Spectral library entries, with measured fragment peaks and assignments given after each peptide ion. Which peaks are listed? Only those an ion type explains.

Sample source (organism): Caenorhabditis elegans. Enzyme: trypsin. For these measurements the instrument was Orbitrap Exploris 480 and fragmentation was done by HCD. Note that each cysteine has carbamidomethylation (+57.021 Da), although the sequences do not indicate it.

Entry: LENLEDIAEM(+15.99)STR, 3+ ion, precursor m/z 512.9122
175.119 28 y1
215.137 52 a2
243.133 32 b2
255.621 17 y4 2+
276.165 15 y2
340.153 12 b3-NH3
357.176 65 b3
363.196 68 y3
403.189 15 y7-H2O 2+
442.266 16 a4
446.234 48 y4-CH4SO
470.258 27 b4
472.202 40 int(NLED)
510.230 73 y4
575.274 71 y5-CH4SO
621.257 19 y5-H2O
639.271 89 y5
646.310 86 y6-CH4SO
710.310 100 y6
714.324 70 b6
Estimated confidence: almost certain, 99%

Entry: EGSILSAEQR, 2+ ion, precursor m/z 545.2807
169.060 4 b2-H2O
173.128 30 int(SI-CO)
175.118 19 y1
187.071 8 b2
201.123 17 int(SI)
256.091 15 b3-H2O
274.101 16 b3
303.176 17 y2
369.170 21 b4-H2O
432.218 11 y3
503.252 21 y4
590.286 100 y5
686.343 5 y6-NH3
703.370 86 y6
816.457 9 y7
903.482 8 y8
Estimated confidence: almost certain, 99%